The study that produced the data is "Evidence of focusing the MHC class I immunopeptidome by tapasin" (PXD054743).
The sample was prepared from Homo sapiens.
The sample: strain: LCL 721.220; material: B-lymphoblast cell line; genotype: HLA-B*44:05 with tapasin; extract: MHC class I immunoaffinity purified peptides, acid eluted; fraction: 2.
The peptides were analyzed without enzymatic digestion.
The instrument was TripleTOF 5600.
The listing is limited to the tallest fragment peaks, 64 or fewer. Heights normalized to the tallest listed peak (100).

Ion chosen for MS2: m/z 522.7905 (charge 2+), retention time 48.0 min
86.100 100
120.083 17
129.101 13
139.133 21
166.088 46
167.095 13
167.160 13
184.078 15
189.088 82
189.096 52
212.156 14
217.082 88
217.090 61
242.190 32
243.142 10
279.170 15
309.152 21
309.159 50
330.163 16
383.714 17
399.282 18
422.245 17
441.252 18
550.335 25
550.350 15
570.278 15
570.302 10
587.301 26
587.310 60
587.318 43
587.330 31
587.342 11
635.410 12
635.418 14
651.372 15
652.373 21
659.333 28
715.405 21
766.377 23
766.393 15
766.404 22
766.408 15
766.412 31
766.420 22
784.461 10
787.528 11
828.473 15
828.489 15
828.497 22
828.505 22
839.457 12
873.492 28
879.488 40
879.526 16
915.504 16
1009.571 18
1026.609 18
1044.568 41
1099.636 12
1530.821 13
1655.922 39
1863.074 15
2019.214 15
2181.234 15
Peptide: SEIKPPNLF
Probability: 0.99
PTMs: none
Formula: C49H77N11O14
Calculated mass: 1043.5651 Da
Error: +1.2 ppm
Share of listed intensity explained: 31%
Cleavages seen: 6 of 8
Protein: Cytosolic purine 5'-nucleotidase (NT5C2, P49902)
Residues: 529-537
Taxon: Homo sapiens
Measured neutral mass: 1043.566 Da
Order not shown by the fragments: S1-E2
Peak assignments: 120.083 (imm(F)), 166.088 (y1), 189.088 (a2), 217.082 (b2), 279.170 (y2), 330.163 (b3), 383.714 (b7²⁺), 570.302 (y5-NH3), 587.318 (y5), 652.373 (b6), 715.405 (y6), 766.408 (b7), 828.497 (y7), 879.488 (b8), 1044.568 (precursor)